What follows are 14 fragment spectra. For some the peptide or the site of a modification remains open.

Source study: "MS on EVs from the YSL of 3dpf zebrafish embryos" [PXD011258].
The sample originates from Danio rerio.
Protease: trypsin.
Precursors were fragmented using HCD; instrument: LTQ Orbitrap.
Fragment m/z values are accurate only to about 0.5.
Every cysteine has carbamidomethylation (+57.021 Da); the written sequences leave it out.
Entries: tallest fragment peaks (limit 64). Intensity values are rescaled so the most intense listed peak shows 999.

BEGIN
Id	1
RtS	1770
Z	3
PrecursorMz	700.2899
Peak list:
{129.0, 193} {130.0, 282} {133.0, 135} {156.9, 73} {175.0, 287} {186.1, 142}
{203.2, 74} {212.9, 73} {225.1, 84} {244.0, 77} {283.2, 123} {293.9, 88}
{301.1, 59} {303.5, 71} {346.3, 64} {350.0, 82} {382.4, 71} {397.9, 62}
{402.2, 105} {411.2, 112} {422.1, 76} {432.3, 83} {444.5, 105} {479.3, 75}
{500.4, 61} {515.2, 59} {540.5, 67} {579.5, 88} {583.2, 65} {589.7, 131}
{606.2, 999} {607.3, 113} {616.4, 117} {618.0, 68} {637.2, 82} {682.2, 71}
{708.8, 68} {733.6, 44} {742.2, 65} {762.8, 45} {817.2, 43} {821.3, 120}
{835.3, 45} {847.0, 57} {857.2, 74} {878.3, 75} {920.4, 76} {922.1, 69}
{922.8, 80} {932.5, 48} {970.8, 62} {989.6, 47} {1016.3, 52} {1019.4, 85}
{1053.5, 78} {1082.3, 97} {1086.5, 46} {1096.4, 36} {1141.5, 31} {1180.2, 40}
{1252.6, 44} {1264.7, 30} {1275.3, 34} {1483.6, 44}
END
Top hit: TTDGKLPGSCCSNDPSSCR
ID confidence: high, 98%
Molecular formula: C79H131N27O34S3
Cleavages seen: 8 of 18
From protein: Tetraspanin (tspan4b, A3KP80)
Peak annotations:
m/z 606.2: y5+
m/z 175.0: y1+
m/z 186.1: b2-NH3+
m/z 589.7: b11++
m/z 616.4: b6+
m/z 607.3: y5+ isotope
m/z 1082.3: y9+
m/z 422.1: y3+
m/z 203.2: b2+
m/z 922.1: y8+
m/z 835.3: y7+
m/z 1483.6: y13+

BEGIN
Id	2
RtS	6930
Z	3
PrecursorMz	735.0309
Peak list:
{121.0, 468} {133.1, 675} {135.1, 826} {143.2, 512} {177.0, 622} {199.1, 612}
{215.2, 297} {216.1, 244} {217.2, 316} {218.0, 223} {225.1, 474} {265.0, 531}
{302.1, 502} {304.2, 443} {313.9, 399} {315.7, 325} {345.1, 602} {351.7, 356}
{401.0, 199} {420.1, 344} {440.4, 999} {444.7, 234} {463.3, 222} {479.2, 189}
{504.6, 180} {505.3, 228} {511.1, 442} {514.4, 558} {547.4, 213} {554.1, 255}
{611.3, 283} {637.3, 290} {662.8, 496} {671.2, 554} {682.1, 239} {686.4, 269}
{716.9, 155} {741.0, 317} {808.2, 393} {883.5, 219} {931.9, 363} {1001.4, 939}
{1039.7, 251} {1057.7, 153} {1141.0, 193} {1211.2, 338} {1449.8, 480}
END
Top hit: no peptide assigned

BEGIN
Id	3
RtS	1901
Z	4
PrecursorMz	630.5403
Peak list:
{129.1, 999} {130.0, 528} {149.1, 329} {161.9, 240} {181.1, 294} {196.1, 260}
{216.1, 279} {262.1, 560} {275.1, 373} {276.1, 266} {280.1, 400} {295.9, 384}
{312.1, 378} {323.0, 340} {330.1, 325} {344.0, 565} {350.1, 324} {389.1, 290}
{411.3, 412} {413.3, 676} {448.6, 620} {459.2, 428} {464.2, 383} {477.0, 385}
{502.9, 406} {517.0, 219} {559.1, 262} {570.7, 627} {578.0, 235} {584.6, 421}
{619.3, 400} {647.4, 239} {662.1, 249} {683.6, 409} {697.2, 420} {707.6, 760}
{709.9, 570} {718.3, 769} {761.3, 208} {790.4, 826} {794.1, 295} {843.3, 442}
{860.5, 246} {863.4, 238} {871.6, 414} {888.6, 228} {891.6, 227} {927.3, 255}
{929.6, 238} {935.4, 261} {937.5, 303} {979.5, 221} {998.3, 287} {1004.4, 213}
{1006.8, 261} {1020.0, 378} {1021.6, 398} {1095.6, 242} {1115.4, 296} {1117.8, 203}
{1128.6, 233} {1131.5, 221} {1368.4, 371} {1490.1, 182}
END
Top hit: no reliable match

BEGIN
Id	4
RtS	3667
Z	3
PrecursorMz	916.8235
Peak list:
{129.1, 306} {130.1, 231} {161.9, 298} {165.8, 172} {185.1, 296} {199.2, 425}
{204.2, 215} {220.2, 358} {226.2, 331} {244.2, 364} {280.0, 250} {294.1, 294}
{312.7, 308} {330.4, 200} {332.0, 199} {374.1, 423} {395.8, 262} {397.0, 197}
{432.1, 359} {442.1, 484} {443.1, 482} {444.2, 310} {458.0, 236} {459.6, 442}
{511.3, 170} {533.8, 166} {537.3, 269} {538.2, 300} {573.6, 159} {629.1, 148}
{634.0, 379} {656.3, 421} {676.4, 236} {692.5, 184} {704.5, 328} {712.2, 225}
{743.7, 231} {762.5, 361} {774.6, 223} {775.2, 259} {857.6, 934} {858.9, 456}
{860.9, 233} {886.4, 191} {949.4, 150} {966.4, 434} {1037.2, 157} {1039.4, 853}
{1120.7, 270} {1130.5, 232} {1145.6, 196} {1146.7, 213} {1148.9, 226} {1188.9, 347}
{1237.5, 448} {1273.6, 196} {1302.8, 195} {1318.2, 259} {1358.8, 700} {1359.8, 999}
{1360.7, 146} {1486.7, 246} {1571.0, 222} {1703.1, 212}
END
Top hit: no reliable match

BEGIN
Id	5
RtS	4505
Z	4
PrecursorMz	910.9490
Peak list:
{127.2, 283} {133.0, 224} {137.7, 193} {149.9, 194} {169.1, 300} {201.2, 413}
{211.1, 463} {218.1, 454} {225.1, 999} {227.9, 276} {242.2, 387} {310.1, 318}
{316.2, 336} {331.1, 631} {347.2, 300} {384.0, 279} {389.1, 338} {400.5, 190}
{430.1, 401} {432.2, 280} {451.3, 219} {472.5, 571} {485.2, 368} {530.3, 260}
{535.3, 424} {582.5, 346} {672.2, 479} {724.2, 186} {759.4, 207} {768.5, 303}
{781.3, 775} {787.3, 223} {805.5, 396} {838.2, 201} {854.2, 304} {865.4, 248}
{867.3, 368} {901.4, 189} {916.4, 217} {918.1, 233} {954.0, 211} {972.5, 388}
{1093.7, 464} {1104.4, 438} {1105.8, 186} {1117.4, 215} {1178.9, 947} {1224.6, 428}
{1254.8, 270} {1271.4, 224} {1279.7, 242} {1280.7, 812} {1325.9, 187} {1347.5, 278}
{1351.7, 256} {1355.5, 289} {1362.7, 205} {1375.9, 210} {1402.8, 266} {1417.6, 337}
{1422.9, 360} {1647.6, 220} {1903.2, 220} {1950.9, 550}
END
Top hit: none found

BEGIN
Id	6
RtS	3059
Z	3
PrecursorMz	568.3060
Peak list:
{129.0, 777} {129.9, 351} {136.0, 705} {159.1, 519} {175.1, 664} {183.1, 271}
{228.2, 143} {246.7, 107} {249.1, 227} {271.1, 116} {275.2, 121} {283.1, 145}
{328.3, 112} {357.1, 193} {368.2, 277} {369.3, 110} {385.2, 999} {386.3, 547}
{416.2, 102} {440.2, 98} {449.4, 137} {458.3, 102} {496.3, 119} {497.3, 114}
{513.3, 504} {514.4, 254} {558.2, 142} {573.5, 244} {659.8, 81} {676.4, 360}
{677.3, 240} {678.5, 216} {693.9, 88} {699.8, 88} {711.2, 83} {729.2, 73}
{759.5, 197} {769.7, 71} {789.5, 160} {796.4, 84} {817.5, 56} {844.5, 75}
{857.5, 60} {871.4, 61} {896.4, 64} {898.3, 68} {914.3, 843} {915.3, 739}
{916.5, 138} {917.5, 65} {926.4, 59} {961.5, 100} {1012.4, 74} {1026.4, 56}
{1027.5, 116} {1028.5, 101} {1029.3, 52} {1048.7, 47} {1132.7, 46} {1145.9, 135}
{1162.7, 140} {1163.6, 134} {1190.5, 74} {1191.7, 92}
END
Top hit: WNRTPSGDLYKPLR
ID confidence: high, 99%
Molecular formula: C77H119N23O21
Cleavages seen: 8 of 13
From protein: Programmed cell death 6-interacting protein (pdcd6ip, A0A8M2B6D5)
Peak annotations:
m/z 385.2: y3+
m/z 914.3: b8+
m/z 136.0: immonium Y
m/z 175.1: y1+
m/z 159.1: immonium W
m/z 513.3: y4+
m/z 676.4: y5+
m/z 368.2: y3-NH3+
m/z 573.5: y10++
m/z 789.5: y6+
m/z 283.1: b2-H2O+
m/z 558.2: b4+
m/z 496.3: y4-NH3+
m/z 271.1: y2-NH3+
m/z 1027.5: b9+
m/z 328.3: b5++
m/z 961.5: y8+
m/z 440.2: b3-NH3+
m/z 699.8: b12-NH3++ or b12-H2O++
m/z 659.8: b11++
m/z 1190.5: b10+
m/z 896.4: b8-H2O+
m/z 1048.7: y9+

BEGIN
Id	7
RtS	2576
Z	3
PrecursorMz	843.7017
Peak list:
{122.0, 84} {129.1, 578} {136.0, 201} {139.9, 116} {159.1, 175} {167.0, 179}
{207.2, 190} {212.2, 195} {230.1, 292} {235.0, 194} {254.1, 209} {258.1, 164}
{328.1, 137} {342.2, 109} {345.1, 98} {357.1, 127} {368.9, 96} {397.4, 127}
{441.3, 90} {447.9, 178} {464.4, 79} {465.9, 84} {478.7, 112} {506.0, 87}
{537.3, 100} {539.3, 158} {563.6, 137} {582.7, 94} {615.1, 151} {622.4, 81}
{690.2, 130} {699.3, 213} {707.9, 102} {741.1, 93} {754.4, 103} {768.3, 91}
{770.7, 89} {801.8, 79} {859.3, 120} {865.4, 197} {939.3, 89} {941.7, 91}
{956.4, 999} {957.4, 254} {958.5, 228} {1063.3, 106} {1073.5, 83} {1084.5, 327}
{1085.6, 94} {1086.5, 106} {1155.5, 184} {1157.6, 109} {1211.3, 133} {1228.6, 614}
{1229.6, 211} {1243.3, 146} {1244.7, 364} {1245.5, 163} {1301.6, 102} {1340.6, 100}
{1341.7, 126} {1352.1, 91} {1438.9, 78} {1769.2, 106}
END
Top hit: QTYCPHCSGVALAKPCSNYCR
ID confidence: fairly high, 90%
Molecular formula: C104H161N33O33S4
Cleavages seen: 7 of 20
From protein: Glypican-1 (gpc1b, A0A8M1PID2)
Peak annotations:
m/z 956.4: y7+
m/z 1084.5: y8+
m/z 230.1: b2+
m/z 957.4: y7+ isotope
m/z 699.3: y5+
m/z 136.0: immonium Y
m/z 212.2: b2-H2O+
m/z 1155.5: y9+
m/z 859.3: y6+
m/z 478.7: y7++
m/z 1085.6: y8+ isotope
m/z 939.3: y7-NH3+
m/z 1073.5: b9-H2O+
m/z 622.4: b11-H2O++
m/z 1438.9: y12+

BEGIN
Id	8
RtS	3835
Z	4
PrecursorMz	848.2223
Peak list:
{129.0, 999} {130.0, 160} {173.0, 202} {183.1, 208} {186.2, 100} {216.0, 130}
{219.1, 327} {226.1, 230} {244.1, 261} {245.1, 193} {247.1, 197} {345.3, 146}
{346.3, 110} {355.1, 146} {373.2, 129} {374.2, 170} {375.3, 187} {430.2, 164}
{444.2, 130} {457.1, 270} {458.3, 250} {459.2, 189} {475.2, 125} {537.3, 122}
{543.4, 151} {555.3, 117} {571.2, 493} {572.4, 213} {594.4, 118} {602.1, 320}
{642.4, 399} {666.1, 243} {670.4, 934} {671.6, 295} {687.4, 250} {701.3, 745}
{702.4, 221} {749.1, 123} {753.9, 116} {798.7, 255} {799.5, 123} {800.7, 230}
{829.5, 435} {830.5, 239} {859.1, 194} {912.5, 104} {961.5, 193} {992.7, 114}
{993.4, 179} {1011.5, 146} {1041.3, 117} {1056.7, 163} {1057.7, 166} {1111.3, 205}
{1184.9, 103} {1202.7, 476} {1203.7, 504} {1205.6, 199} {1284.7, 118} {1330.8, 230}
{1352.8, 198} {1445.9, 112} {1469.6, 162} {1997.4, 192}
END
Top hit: RTTVLVKNEESLVFVQTDKPIYKPEQTVK
ID confidence: high, 98%
Molecular formula: C153H253N39O47
Cleavages seen: 14 of 28
From protein: Alpha-2-macroglobulin (A2M, Q7SIH1)
Peak annotations:
m/z 129.0: a1+ or y1-H2O+
m/z 670.4: b6+
m/z 701.3: y6+
m/z 571.2: b5+
m/z 1202.7: y10+
m/z 829.5: y7+
m/z 642.4: a6+
m/z 602.1: y10++
m/z 671.6: b6+ isotope
m/z 457.1: b8++
m/z 798.7: b7+
m/z 458.3: b4+
m/z 687.4: b18+++
m/z 666.1: y11++
m/z 830.5: y7+ isotope
m/z 1330.8: y11+
m/z 702.4: y6+ isotope
m/z 572.4: b5+ isotope
m/z 1352.8: b12-H2O+
m/z 430.2: a4+
m/z 1469.6: b13+
m/z 543.4: a5+
m/z 1011.5: y26+++
m/z 475.2: y4+
m/z 992.7: y8+
m/z 1445.9: y12+
m/z 912.5: b8+

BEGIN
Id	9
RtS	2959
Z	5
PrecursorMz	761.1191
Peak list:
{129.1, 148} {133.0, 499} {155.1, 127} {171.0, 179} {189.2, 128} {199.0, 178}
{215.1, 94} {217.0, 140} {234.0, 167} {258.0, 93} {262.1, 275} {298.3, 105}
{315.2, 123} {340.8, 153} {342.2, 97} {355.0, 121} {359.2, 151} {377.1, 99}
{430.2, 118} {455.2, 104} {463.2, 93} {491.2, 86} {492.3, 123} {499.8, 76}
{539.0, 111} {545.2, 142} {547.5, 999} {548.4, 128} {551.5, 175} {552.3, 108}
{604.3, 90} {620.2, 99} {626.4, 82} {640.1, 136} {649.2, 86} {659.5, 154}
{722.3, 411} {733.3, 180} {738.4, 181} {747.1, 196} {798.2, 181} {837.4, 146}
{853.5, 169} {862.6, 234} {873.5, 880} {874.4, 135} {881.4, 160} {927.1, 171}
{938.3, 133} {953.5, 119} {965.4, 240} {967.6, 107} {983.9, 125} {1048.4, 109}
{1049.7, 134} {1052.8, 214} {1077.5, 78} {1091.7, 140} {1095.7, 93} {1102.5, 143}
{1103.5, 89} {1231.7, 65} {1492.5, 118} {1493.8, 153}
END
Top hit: CTDTKFQGPTCEICPTCPGVCTEHKDCVQCR
ID confidence: high, 99%
Molecular formula: C151H241N47O54S7
Cleavages seen: 15 of 30
From protein: Integrin beta (itgb1b, Q3YAA0)
Peak annotations:
m/z 873.5: y14++
m/z 133.0: a1+
m/z 722.3: y5+
m/z 262.1: b2+
m/z 965.4: y7+
m/z 1052.8: y17++
m/z 747.1: y11++
m/z 234.0: a2+
m/z 881.4: b7+
m/z 837.4: y6+
m/z 1102.5: y8+
m/z 545.2: y4-NH3+
m/z 938.3: b8+
m/z 189.2: b3++
m/z 953.5: y15++
m/z 1492.5: y11+
m/z 377.1: b3+
m/z 463.2: y3+
m/z 1103.5: y8+ isotope
m/z 1077.5: b18++
m/z 1231.7: y9+

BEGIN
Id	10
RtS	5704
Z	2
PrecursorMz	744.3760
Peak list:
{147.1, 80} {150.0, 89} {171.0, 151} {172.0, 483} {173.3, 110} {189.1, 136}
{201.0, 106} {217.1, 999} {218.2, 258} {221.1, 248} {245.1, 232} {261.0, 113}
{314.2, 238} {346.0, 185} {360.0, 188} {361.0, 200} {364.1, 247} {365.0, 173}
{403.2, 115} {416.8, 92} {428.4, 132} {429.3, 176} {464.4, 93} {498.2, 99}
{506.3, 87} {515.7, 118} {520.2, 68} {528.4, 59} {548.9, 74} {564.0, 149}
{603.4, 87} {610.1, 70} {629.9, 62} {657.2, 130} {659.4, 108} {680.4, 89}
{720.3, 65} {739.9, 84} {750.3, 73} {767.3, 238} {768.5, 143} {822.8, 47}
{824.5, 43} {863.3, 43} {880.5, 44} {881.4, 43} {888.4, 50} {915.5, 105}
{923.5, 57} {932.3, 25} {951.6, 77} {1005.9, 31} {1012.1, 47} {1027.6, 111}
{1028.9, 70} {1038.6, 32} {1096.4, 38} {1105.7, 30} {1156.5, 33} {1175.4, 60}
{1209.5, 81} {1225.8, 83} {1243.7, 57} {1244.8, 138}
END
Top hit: MLSEFLSESVFAK
ID confidence: high, 99%
Molecular formula: C68H106N14O21S
Cleavages seen: 8 of 12
From protein: Aminopeptidase (anpepla, A0A8M1QVB8)
Peak annotations:
m/z 217.1: a2+
m/z 314.2: b3-H2O+
m/z 767.3: y7+
m/z 245.1: b2+
m/z 768.5: y7+ isotope
m/z 1027.6: y9+
m/z 201.0: y2-NH3+
m/z 464.4: y4+
m/z 680.4: y6+
m/z 147.1: y1+
m/z 750.3: y7-NH3+
m/z 1243.7: y11+
m/z 880.5: y8+
m/z 1156.5: y10+
m/z 1105.7: b10-H2O+

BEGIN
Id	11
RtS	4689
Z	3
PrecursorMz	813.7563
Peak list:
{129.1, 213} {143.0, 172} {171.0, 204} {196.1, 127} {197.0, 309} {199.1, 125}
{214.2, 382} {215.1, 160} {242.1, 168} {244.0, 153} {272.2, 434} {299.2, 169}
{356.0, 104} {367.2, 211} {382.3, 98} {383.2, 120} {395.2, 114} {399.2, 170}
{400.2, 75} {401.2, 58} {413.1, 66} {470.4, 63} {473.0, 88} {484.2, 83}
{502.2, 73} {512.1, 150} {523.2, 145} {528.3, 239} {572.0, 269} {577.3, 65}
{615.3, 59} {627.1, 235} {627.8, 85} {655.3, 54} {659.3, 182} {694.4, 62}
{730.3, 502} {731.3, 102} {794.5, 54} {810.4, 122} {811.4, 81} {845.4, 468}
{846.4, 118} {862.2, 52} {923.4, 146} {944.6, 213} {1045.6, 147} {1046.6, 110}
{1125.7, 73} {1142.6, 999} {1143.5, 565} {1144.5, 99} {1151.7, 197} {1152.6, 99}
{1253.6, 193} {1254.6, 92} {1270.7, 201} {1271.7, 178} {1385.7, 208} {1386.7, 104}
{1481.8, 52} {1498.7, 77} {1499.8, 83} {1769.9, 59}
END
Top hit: QLGLEETGLLDQPTVDAMKQPR
ID confidence: high, 99%
Molecular formula: C104H175N29O36S
Cleavages seen: 14 of 21
From protein: Matrix metalloproteinase-9 (mmp9, Q7T317)
Peak annotations:
m/z 1142.6: y10+
m/z 1143.5: y10+ isotope
m/z 730.3: y6+
m/z 845.4: y7+
m/z 272.2: y2+
m/z 214.2: a2+
m/z 572.0: y10++
m/z 528.3: y4+
m/z 944.6: y8+
m/z 1385.7: y12+
m/z 1270.7: y11+
m/z 1253.6: y11-NH3+
m/z 659.3: y5+
m/z 1271.7: y11+ isotope
m/z 299.2: b3+
m/z 242.1: b2+
m/z 1045.6: y9+
m/z 923.4: b9-H2O+
m/z 523.2: b5-H2O+ or y9++
m/z 810.4: b8-H2O+
m/z 383.2: y3-NH3+
m/z 846.4: y7+ isotope
m/z 395.2: b4-NH3+
m/z 1046.6: y9+ isotope
m/z 1386.7: y12+ isotope
m/z 731.3: y6+ isotope
m/z 382.3: y3-H2O+
m/z 1254.6: y11-NH3+ isotope
m/z 473.0: y8++
m/z 1499.8: y13+ isotope
m/z 1498.7: y13+
m/z 1125.7: y10-NH3+
m/z 1769.9: y16+
m/z 1481.8: y13-NH3+

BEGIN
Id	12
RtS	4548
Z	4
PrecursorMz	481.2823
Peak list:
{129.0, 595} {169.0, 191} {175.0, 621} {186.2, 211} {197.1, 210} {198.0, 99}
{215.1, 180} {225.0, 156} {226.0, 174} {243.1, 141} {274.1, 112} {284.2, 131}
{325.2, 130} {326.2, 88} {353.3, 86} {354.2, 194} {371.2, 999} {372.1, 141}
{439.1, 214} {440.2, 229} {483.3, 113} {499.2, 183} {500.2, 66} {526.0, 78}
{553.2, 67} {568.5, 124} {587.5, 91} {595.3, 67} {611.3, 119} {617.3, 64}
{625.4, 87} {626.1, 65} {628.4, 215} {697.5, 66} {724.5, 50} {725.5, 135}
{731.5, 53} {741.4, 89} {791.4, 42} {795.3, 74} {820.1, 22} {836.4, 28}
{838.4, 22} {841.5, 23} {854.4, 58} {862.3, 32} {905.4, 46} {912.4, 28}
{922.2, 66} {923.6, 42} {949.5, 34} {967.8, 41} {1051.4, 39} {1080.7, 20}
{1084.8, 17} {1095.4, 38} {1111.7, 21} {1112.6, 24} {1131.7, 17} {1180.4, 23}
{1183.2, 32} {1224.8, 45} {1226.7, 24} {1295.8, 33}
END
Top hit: QNVDLKLKELLEQPVR
ID confidence: high, 99%
Molecular formula: C85H148N24O26
Cleavages seen: 10 of 15
From protein: Phosphate-regulating neutral endopeptidase PHEX isoform X1 (phex, A0AC58IPQ3)
Peak annotations:
m/z 371.2: y3+
m/z 175.0: y1+
m/z 440.2: b4-NH3+
m/z 628.4: y5+
m/z 439.1: b4-H2O+
m/z 186.2: y3++
m/z 354.2: y3-NH3+
m/z 499.2: y4+
m/z 215.1: a2+
m/z 226.0: b2-NH3+
m/z 225.0: b2-H2O+
m/z 372.1: y3+ isotope
m/z 243.1: b2+
m/z 325.2: b3-NH3+
m/z 611.3: y5-NH3+
m/z 483.3: y8-H2O++ or y12-H2O+++
m/z 274.1: y2+
m/z 741.4: y6+
m/z 553.2: b5-NH3+
m/z 500.2: y4+ isotope
m/z 854.4: y7+
m/z 791.4: y13++
m/z 836.4: y7-H2O+
m/z 1111.7: y9+

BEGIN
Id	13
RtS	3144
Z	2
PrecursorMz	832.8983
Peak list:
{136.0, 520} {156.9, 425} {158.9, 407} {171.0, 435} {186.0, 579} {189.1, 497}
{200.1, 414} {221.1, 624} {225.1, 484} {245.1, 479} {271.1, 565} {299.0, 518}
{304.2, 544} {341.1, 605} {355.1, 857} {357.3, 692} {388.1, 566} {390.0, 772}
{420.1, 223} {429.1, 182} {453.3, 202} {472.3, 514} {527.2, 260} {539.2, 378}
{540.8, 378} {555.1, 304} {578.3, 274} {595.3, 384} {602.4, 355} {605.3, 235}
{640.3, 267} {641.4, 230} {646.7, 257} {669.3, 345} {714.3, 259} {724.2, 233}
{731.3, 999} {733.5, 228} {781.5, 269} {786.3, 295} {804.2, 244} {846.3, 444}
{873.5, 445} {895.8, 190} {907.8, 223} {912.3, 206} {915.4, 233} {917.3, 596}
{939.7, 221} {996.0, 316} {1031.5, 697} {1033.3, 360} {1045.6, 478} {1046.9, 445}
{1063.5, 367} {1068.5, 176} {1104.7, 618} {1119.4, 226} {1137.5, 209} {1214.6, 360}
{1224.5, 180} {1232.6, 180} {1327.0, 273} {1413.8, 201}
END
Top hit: unassigned

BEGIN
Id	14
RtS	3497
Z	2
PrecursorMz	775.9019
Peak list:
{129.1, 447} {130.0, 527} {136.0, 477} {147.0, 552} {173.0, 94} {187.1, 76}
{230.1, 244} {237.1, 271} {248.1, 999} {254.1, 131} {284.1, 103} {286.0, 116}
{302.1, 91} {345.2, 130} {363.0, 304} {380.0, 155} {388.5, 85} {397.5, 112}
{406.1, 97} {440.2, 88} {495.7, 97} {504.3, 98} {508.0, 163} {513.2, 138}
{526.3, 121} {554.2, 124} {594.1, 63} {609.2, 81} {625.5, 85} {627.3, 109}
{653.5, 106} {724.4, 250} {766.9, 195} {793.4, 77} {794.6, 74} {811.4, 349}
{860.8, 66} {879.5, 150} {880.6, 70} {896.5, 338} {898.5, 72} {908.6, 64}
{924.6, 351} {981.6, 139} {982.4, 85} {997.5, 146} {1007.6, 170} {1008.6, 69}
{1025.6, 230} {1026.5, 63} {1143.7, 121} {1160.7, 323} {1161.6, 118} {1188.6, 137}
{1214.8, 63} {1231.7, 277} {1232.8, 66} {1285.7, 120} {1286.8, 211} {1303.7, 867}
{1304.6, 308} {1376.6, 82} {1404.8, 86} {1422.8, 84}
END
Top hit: unassigned